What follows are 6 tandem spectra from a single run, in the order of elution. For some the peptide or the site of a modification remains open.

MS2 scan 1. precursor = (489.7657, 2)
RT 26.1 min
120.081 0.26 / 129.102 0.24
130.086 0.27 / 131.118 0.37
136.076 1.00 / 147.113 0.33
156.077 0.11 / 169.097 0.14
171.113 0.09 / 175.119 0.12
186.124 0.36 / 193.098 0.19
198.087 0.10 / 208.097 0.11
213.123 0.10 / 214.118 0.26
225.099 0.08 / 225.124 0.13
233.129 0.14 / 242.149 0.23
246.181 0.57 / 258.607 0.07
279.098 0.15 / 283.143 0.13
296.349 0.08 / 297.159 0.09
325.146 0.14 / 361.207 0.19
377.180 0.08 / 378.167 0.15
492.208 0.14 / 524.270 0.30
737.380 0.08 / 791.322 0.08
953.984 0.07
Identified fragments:
* 147.113 = y1+ +K
* 246.181 = y2+ +V
* 361.207 = y3+ +D
* 524.270 = y4+ +Y
* 737.380 = y6+ +NV
* 242.149 = b2+ +IQ
* 129.102 = y1-H2O+
* 130.086 = y1-NH3+
* 225.124 = b2-NH3+
* 186.124 = int NV-CO
* 214.118 = int NV
* 279.098 = int YD
* 377.180 = int NVY
* 378.167 = int VYD
* 492.208 = int NVYD
* 136.076 = immonium Y
Peptide: IQNVYDVK
Confidence: strong, 90%
Other contenders: none found
PTMs: none
Elemental formula: C44H71N11O14
Order not fixed by the main ion series: I1-Q2, N3-V4

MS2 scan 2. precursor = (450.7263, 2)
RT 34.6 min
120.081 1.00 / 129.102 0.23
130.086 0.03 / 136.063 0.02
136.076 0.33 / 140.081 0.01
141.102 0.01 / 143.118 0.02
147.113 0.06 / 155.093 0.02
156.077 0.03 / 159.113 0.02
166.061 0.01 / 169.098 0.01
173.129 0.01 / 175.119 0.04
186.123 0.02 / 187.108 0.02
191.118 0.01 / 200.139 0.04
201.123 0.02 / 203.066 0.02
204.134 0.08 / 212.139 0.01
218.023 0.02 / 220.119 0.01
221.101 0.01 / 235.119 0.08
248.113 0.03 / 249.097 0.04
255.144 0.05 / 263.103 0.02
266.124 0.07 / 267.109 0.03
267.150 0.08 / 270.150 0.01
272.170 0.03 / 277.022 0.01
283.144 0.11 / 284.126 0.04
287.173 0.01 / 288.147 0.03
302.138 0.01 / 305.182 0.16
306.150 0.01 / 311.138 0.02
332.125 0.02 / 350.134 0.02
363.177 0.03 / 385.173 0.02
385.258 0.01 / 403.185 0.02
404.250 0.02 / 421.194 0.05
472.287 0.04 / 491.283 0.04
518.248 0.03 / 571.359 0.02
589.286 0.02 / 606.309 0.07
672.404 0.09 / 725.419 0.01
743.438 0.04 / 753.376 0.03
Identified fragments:
* 147.113 = y1+ +K
* 204.134 = y2+ +G
* 305.182 = y3+ +T
* 404.250 = y4+ +V
* 491.283 = y5+ +S
* 606.309 = y6+ +D
* 753.376 = y7+ +F
* 129.102 = y1-H2O+
* 130.086 = y1-NH3+
* 186.123 = y2-H2O+
* 187.108 = y2-NH3+
* 287.173 = y3-H2O+
* 589.286 = y6-NH3+
* 267.150 = a2+
* 173.129 = int VT-CO
* 201.123 = int VT
* 203.066 = int DS
* 263.103 = int FD
* 332.125 = int FDS-H2O
* 350.134 = int FDS
* 403.185 = int DSVT
* 120.081 = immonium F
Peptide: FFDSVTGK
Confidence: very strong, 99%
Other contenders: none found
PTMs: none
Elemental formula: C42H61N9O13
Order not fixed by the main ion series: none

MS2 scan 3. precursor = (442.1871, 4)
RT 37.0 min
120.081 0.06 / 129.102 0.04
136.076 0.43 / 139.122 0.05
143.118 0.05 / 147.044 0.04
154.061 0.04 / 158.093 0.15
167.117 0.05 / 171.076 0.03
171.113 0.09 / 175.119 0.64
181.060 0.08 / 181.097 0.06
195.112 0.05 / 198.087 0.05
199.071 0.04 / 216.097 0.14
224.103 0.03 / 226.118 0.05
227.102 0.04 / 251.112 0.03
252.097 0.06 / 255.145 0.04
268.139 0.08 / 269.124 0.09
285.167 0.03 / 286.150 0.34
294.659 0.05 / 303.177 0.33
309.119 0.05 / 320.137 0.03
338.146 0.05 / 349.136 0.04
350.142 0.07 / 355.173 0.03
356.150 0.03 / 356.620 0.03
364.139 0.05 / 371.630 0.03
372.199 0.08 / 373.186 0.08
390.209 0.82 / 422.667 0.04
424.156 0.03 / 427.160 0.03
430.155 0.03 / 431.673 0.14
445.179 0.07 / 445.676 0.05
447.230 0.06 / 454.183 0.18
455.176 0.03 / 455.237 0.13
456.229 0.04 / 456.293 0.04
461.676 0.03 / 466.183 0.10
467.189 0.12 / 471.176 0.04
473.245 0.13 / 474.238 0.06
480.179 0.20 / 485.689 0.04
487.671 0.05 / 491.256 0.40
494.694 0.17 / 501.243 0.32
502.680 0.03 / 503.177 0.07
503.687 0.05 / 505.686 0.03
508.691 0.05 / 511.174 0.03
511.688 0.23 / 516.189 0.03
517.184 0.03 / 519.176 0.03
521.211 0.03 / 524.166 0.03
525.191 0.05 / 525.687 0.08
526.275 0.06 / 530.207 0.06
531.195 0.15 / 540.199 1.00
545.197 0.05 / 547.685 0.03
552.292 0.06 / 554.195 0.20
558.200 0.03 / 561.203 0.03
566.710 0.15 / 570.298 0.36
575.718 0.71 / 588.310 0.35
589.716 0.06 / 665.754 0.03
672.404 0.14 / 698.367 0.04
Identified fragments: no ion series assigned
Peptide: none found

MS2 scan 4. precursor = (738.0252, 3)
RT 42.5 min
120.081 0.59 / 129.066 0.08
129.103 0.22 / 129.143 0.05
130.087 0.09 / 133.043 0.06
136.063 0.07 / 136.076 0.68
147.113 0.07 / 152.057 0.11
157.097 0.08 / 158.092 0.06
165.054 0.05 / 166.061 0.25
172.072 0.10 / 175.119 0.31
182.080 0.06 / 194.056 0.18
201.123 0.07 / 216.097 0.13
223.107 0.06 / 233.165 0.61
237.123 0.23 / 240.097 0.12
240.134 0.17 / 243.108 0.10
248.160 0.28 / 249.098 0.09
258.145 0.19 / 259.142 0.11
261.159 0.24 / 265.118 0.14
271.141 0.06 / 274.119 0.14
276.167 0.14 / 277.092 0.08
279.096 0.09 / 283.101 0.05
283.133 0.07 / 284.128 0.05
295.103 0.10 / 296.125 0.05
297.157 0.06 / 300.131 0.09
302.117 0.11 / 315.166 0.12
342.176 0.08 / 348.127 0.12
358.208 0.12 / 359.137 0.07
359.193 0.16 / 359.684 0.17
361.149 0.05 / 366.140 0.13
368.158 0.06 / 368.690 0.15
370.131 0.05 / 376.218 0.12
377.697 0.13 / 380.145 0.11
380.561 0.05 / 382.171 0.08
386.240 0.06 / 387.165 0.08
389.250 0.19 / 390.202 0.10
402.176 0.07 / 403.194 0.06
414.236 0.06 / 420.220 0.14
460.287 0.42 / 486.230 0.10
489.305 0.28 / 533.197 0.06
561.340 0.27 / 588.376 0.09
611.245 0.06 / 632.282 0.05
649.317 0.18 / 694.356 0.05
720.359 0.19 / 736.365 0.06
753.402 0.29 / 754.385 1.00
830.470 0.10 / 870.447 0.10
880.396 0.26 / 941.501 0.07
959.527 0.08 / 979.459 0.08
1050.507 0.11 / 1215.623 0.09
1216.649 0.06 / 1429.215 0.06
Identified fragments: no ion series assigned
Peptide: unassigned

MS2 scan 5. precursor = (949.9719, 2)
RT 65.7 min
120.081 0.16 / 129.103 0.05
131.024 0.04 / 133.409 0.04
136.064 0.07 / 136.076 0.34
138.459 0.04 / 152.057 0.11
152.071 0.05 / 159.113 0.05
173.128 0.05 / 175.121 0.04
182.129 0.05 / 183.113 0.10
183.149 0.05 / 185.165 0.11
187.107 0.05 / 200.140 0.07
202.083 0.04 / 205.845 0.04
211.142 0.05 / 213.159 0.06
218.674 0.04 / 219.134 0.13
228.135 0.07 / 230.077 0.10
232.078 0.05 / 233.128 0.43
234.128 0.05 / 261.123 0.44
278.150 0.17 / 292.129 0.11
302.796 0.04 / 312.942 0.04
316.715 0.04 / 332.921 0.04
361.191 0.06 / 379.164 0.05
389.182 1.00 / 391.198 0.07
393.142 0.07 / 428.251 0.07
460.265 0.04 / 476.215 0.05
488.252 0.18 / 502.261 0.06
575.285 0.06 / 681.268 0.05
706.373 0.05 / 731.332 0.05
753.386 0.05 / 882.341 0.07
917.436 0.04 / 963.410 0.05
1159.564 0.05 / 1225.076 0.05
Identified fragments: no ion series assigned
Peptide: unidentified

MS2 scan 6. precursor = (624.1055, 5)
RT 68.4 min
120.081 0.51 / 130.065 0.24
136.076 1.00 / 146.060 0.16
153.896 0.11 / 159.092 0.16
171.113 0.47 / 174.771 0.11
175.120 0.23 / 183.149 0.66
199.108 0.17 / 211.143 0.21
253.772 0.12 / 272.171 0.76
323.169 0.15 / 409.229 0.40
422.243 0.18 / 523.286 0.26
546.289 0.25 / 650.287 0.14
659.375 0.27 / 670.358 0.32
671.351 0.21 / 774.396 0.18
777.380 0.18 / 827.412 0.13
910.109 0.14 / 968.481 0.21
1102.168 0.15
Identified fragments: no ion series assigned
Peptide: none found

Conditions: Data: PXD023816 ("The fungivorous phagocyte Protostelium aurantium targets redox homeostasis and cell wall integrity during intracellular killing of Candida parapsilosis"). Species listed for the study: Lodderomyces parapsilosis and Planoprotostelium fungivorum. Amoebae sonicated; granule-enriched pellet extracted with 2% acetic acid, concentrated (10 kDa filter), reduced, alkylated, precipitated, trypsin/LysC digested; nano-LC (Acclaim PepMap C18, 50 cm) on Q Exactive HF, positive mode, data-dependent Top15 HCD. Conditions of this sample: material: amoeba trophozoite cytoplasmic granules; medium: 2 mM phosphate buffer with Candida parapsilosis as food; extract: 2% acetic acid extract of membrane pellet, 10 kDa concentrated. Protease for the digest: trypsin. Acquisition was done on Q Exactive HF.